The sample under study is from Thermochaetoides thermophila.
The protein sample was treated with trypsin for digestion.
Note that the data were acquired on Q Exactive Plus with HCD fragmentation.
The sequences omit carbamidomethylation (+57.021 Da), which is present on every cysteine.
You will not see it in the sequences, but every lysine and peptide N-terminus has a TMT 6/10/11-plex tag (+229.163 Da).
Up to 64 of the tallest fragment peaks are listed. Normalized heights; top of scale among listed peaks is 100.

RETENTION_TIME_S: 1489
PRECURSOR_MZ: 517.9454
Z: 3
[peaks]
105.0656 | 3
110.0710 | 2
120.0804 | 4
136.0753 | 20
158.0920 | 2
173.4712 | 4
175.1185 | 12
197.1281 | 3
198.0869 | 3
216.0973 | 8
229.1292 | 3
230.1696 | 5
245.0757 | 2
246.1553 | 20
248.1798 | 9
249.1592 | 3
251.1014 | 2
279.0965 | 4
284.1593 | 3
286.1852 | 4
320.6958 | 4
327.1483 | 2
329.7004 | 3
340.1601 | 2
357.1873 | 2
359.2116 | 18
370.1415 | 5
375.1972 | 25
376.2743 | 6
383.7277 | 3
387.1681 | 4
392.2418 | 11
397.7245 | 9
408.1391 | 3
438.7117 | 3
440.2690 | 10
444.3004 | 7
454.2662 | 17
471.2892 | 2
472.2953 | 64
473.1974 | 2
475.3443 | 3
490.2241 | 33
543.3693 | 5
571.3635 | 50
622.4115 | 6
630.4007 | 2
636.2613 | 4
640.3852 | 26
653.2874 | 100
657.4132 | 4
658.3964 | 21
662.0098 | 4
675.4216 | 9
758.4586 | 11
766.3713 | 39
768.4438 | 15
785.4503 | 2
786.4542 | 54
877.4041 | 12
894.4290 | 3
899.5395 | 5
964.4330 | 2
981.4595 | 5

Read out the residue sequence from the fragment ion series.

Precursor m/z 517.9454, charge 3+, neutral mass 1550.814 Da.

y-ion series, C-terminus onward, starting at 19.018 (water plus a proton):
y1 175.1185: +156.1007 = R
y2 246.1553: +71.0368 = A
y3 375.1972: +129.0419 = E
y4 490.2241: +115.0269 = D
y5 653.2874: +163.0633 = Y
y6 766.3713: +113.0839 = L/I
y7 894.4290: +128.0577 = Q
y8 981.4595: +87.0305 = S
Delta (MH+ - last y): 570.36 = a gap of unknown composition

b series (read from the N-terminus; start 1.007, a proton):
b1 359.2116: +358.2043 = E with the terminal +229.16
b2 472.2953: +113.0837 = L/I
b3 571.3635: +99.0682 = V
b4 658.3964: +87.0329 = S
b5 786.4542: +128.0578 = Q
b6 899.5395: +113.0853 = L/I

The peptide assignment is ELVSQIYDEAR, for which the calculated mass is 1550.814 Da. The steps do not tell L from I, so the letters chosen there are not shown by the ladders.

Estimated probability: 0.99
Matched peaks: 136.0753 immonium Y, 158.0920 y1-17, 175.1185 y1, 198.0869 SQ-18 internal, 216.0973 SQ internal, 229.1292 y2-17, 230.1696 whole tag, 245.0757 DE internal, 246.1553 y2, 251.1014 YD-28 internal, 279.0965 YD internal, 327.1483 y5^2, 357.1873 y3-18, 359.2116 b1, 375.1972 y3, 408.1391 YDE internal, 438.7117 y7-18^2, 444.3004 a2, 472.2953 b2, 473.1974 y4-17, 490.2241 y4, 543.3693 a3, 571.3635 b3, 630.4007 a4, 636.2613 y5-17, 640.3852 b4-18, 653.2874 y5, 658.3964 b4, 758.4586 a5, 766.3713 y6, 768.4438 b5-18, 786.4542 b5, 877.4041 y7-17, 894.4290 y7, 899.5395 b6, 964.4330 y8-17, 981.4595 y8